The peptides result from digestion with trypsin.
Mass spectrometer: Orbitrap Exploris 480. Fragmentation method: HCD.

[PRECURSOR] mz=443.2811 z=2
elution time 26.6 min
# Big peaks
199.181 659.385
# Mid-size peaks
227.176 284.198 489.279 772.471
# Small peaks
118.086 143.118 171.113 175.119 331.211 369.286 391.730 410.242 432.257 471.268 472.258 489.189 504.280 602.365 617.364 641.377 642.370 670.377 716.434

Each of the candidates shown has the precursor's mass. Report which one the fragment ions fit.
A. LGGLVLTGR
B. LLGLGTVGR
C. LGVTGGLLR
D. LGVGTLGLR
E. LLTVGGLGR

Answer: B (LLGLGTVGR). b and y ions matched: 3 for A, 9 for B, 3 for C, 3 for D and 4 for E.

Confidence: confident, 99%
Fragment matches:
659.385,y7
199.181,a2
489.279,y5
772.471,y8
227.176,b2
284.198,b3
602.365,y6
143.118,int. LG-CO
171.113,int. LG
432.257,y4
641.377,y7-H2O
175.119,y1
331.211,y3
471.268,y5-H2O